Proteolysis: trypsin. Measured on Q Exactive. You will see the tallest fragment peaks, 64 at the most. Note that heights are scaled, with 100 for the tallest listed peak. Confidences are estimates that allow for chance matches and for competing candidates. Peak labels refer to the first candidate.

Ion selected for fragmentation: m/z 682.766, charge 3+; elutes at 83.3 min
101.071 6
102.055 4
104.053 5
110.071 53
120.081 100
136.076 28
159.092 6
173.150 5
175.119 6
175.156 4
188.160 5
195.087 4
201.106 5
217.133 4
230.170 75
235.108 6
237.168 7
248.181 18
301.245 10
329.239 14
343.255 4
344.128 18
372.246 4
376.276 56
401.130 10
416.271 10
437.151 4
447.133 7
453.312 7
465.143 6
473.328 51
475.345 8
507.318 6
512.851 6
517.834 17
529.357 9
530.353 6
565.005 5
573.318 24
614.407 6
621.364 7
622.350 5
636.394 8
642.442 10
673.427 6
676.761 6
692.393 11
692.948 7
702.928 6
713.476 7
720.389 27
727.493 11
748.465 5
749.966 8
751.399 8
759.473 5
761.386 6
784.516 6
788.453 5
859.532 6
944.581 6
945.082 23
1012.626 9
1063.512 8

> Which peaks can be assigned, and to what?
y1 (376.276); y4^2 (453.312); y5^2 (517.834); y9^2 (702.928); y10^2 (759.473); y12^2 (859.532); b1 (329.239); b2 (416.271); b3 (529.357); b4 (642.442); b5 (713.476); b6 (784.516); b8 (1012.626); a1 (301.245); prec-H2O^3 (676.761); int ATK[TMT6plex] (530.353); E immonium (102.055); whole tag (230.170)

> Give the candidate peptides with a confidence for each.
[TMT6plex]-VSLLAAIDEATK[TMT6plex]K[TMT6plex]
Confidence: 99%